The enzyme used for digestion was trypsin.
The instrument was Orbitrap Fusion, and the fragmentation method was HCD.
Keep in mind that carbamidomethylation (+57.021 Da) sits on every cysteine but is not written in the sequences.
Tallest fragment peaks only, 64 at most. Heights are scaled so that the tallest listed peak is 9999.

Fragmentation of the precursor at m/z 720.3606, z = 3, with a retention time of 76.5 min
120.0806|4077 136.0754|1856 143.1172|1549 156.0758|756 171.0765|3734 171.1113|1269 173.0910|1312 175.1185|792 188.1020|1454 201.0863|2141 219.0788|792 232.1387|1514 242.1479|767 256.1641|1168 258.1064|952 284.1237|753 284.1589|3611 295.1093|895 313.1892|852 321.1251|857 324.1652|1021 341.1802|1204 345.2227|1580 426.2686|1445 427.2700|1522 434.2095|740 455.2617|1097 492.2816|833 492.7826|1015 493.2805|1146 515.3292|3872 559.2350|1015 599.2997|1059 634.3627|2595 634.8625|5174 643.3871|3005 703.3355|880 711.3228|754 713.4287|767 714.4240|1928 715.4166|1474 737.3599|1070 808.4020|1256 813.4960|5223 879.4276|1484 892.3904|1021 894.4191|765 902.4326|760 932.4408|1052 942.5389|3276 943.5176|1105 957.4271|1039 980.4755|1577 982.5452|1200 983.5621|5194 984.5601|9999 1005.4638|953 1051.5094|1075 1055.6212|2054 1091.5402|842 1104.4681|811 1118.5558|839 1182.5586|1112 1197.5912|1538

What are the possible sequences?
AETAGEAQQAM(ox)LEGLQGILGR [99%]

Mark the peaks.
- y1, 175.1185
- y2, 232.1387
- y3, 345.2227
- y5, 515.3292
- y6, 643.3871
- y8, 813.4960
- y9, 942.5389
- y10, 1055.6212
- b2, 201.0863
- b6, 559.2350
- b10, 957.4271
- b11, 1104.4681
- b3-H2O, 284.1237
- a2, 173.0910
- int. AGE, 258.1064

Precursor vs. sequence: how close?
The expected m/z is 720.3636, making the error -4.1 ppm.

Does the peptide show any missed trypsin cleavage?
None present.

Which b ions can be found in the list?
b2, b6, b10 and b11.

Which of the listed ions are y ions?
y1, y2, y3, y5, y6, y8, y9 and y10.